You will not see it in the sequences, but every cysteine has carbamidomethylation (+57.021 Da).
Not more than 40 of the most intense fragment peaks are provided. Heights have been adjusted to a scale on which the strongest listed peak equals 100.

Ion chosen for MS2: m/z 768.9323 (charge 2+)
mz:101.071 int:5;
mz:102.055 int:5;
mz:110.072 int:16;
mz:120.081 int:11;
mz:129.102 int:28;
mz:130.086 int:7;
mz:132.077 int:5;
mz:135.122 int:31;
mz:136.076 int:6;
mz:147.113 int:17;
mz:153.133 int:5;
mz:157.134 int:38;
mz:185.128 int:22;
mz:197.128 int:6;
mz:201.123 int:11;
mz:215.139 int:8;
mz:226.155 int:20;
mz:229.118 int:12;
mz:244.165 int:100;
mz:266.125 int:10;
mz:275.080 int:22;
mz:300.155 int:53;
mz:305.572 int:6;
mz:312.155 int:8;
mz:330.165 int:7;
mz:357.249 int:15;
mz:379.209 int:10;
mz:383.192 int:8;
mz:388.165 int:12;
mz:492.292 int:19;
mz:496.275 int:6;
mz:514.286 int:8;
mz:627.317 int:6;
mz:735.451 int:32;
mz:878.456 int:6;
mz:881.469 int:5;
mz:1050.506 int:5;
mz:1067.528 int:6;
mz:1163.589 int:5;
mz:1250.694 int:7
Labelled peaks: {"147.113": "y1", "244.165": "y2", "357.249": "y3", "735.451": "y6", "185.128": "b2", "300.155": "b3", "514.286": "b5", "1067.528": "b9", "129.102": "y1-18", "130.086": "y1-17", "226.155": "y2-18", "496.275": "b5-18", "627.317": "b6-18", "1050.506": "b9-17", "1163.589": "b10-17", "157.134": "a2", "197.128": "int. LT-18", "201.123": "int. LD-28", "215.139": "int. LT", "229.118": "int. LD", "266.125": "int. HQ", "312.155": "int. DLT-18", "330.165": "int. DLT", "379.209": "int. HQI", "492.292": "int. HQIL", "101.071": "immonium Q", "110.072": "immonium H"}
Proposed peptides:
- ALDLTMR[Deamidated]HQILPK, very likely
Modified residues: citrullination on R7
Elemental formula: C68H117N19O19S
Intensity explained: 79%
Protein match: Cytochrome b-c1 complex subunit 7 (Uqcrb, Q9D855)

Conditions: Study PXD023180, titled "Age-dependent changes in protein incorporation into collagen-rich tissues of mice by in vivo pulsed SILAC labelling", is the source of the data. Sample organism: Mus musculus. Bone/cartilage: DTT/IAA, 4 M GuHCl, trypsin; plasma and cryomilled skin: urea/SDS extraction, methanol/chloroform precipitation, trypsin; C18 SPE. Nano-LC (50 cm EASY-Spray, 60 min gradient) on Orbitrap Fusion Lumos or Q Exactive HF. The sample: treatment: pulsed SILAC heavy lysine diet. Protein digestion was performed with trypsin. The technique used to fragment the peptides was HCD.